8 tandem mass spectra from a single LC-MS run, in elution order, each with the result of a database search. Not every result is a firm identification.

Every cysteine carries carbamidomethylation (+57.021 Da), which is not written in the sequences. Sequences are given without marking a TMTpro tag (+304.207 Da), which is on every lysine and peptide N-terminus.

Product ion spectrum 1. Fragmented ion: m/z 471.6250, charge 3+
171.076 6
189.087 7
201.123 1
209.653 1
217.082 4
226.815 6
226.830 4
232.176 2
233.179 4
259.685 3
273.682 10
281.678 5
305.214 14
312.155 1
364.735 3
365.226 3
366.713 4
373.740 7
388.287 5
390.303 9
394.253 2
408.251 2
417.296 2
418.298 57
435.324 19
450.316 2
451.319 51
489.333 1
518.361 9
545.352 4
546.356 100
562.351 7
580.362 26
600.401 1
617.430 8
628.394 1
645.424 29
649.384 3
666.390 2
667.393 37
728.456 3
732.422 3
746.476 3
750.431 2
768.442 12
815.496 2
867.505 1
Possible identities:
- LQVTSEK, firm, 99%
Intensity explained: 81%; Order taken from the database: none
Interpreted peaks: 451.319 y1; 580.362 y2; 667.393 y3; 768.442 y4; 867.505 y5; 418.298 b1; 546.356 b2; 645.424 b3; 746.476 b4; 562.351 y2-H2O; 281.678 y2-H2O++; 649.384 y3-H2O; 750.431 y4-H2O; 628.394 b3-NH3; 728.456 b4-H2O; 815.496 b5-H2O; 390.303 a1; 518.361 a2; 617.430 a3; 171.076 int. TS-H2O; 189.087 int. TS; 201.123 int. VT; 217.082 int. SE; 305.214 tag ion

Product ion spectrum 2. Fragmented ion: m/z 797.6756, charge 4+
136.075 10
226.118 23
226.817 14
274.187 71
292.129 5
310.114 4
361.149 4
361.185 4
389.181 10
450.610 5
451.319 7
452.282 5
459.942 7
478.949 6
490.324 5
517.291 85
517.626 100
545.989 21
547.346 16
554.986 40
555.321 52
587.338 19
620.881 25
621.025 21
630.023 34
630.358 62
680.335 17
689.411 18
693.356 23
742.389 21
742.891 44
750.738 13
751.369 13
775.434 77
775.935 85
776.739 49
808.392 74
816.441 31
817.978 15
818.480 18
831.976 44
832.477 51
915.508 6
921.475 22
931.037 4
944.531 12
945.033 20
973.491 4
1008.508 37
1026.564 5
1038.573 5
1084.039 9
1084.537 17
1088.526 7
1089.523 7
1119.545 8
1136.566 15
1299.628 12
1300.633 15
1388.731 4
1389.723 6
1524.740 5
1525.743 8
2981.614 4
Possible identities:
- KLENFHGDLPQYQSLGASGFDVR isolated at M+1, firm, 99%
Intensity explained: 75%; Order taken from the database: K1-E3, S18-D21, V22-R23
Interpreted peaks: 274.187 y2; 680.335 y6; 751.369 y7; 808.392 y8; 921.475 y9; 1008.508 y10; 1136.566 y11; 1299.628 y12; 1524.740 y14; 490.324 b3++; 547.346 b4++; 620.881 b5++; 689.411 b6++; 459.942 b6+++; 478.949 b7+++; 775.434 b8++; 517.291 b8+++; 831.976 b9++; 554.986 b9+++; 587.338 b10+++; 944.531 b11++; 630.023 b11+++; 1119.545 y11-NH3; 226.118 int. PQ; 292.129 int. QY; 310.114 int. HGD; 389.181 int. PQY; 136.075 immonium Y; 517.626 b8+++ isotope; 555.321 b9+++ isotope; 630.358 b11+++ isotope; 775.935 b8++ isotope; 832.477 b9++ isotope; 945.033 b11++ isotope; 1300.633 y12 isotope; 1525.743 y14 isotope

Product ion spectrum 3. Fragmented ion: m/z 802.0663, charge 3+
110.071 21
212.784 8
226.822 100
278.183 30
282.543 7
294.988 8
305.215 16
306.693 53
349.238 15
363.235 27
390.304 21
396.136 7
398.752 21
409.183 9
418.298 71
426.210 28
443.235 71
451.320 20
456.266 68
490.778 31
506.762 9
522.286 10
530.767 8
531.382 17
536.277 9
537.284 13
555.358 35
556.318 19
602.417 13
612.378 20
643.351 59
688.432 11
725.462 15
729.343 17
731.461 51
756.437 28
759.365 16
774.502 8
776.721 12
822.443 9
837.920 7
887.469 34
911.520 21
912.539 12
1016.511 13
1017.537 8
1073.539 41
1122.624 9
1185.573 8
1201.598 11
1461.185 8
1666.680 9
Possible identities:
- IHGLADCMQGEMISLPGNR isolated at M+1, firm, 98%
Intensity explained: 61%; Order taken from the database: P16-R19
Interpreted peaks: 443.235 y4; 556.318 y5; 643.351 y6; 756.437 y7; 887.469 y8; 1016.511 y9; 1073.539 y10; 1201.598 y11; 418.298 b1; 555.358 b2; 278.183 b2++; 612.378 b3; 306.693 b3++; 725.462 b4; 363.235 b4++; 398.752 b5++; 911.520 b6; 456.266 b6++; 536.277 b7++; 426.210 y4-NH3; 390.304 a1; 110.071 immonium H; 305.215 tag ion

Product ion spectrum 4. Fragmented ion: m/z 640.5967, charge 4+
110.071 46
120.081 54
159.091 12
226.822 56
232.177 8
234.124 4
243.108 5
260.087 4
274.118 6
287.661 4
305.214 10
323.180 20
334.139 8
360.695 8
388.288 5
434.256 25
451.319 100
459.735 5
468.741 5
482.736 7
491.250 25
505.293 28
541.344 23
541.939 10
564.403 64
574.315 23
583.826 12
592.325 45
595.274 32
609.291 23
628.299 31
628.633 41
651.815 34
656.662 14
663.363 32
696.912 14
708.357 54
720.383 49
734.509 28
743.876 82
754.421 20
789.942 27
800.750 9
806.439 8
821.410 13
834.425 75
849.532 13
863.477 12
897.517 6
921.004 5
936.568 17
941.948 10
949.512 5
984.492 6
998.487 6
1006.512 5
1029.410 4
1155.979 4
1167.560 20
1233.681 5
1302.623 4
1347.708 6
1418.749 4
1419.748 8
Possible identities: none found

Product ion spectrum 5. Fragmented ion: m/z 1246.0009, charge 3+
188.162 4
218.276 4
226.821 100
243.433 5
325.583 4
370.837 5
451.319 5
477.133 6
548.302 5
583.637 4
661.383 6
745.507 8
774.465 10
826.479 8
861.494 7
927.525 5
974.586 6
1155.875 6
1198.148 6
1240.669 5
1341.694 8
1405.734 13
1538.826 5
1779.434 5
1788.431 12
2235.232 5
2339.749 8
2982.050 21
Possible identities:
- NELLSLAAQSPNQVTGVRPN[Deamidated]GLEDTPMFK, fair, 80%
Interpreted peaks: 451.319 y1; 826.479 y4; 927.525 y5; 1341.694 y9; 548.302 b2; 661.383 b3; 774.465 b4; 861.494 b5; 974.586 b6; 1198.148 b20++

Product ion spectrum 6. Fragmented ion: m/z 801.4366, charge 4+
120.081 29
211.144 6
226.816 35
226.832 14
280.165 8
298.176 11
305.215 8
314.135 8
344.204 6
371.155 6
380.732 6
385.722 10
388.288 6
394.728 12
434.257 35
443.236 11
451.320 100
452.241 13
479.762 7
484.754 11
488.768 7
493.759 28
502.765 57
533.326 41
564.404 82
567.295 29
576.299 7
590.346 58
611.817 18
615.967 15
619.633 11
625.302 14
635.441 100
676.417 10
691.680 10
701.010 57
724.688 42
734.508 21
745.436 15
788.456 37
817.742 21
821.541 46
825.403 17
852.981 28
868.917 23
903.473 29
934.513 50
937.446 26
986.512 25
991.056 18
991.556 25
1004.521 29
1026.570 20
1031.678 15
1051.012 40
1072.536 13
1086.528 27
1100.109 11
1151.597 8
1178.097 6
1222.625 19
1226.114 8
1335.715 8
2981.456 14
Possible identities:
- EVGPTDTFALYESHLNAPISVALK with a sodium ion in place of a proton (+21.982 Da); the site is not settled, good, 90%
Interpreted peaks: 451.320 y1; 564.404 y2; 635.441 y3; 734.508 y4; 821.541 y5; 1031.678 y7; 852.981 y13++; 934.513 y14++; 991.056 y15++; 1026.570 y16++; 1100.109 y17++; 434.257 b1; 533.326 b2; 590.346 b3; 903.473 b6; 1004.521 b7; 1151.597 b8; 1222.625 b9; 1335.715 b10; 937.446 b14++; 1051.012 b16++; 1086.528 b17++; 986.512 b7-H2O; 1226.114 b20-H2O++; 211.144 int. PI; 280.165 int. PIS-H2O; 298.176 int. PIS; 314.135 int. PTD; 371.155 int. GPTD; 120.081 immonium F; 305.215 tag ion; 991.556 y15++ isotope

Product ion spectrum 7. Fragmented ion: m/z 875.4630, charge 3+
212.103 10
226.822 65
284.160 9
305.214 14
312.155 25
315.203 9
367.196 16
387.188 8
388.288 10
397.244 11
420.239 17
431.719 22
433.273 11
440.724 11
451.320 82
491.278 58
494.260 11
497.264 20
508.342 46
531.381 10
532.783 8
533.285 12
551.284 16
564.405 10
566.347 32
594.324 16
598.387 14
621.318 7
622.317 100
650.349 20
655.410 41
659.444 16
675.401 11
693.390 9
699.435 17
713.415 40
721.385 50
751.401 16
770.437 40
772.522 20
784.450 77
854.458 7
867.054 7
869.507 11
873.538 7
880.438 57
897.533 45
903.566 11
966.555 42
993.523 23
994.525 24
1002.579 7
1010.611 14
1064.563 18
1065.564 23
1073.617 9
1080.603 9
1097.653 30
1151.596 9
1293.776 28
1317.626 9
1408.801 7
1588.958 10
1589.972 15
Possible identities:
- MDVTELASGTSFNPVDFGK isolated at M+1, good, 90%
Intensity explained: 35%; Order taken from the database: M1-D2, G9-F12
Interpreted peaks: 451.320 y1; 508.342 y2; 655.410 y3; 770.437 y4; 869.507 y5; 966.555 y6; 1080.603 y7; 551.284 b2; 650.349 b3; 751.401 b4; 880.438 b5; 993.523 b6; 1064.563 b7; 1151.596 b8; 312.155 int. PVD; 305.214 tag ion; 994.525 b6 isotope; 1065.564 b7 isotope

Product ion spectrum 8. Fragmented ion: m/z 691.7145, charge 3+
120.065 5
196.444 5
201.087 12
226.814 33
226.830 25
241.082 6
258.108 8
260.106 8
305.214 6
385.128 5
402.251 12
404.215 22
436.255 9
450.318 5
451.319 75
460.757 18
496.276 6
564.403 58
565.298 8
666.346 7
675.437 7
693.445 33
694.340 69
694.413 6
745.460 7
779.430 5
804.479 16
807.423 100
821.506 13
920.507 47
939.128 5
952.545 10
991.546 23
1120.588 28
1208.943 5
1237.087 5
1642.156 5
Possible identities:
- MEELLAEMQELK isolated at M+1, firm, 99%
Intensity explained: 77%; Order taken from the database: none
Interpreted peaks: 451.319 y1; 564.403 y2; 693.445 y3; 821.506 y4; 952.545 y5; 436.255 b1; 565.298 b2; 694.340 b3; 807.423 b4; 920.507 b5; 991.546 b6; 1120.588 b7; 675.437 y3-H2O; 804.479 y4-NH3; 402.251 y4-H2O++; 666.346 a3; 779.430 a4; 201.087 int. AE; 258.108 int. QE; 260.106 int. MQ; 305.214 tag ion

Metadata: Peptides were produced with trypsin as the protease. Instrument of acquisition: Orbitrap Fusion Lumos.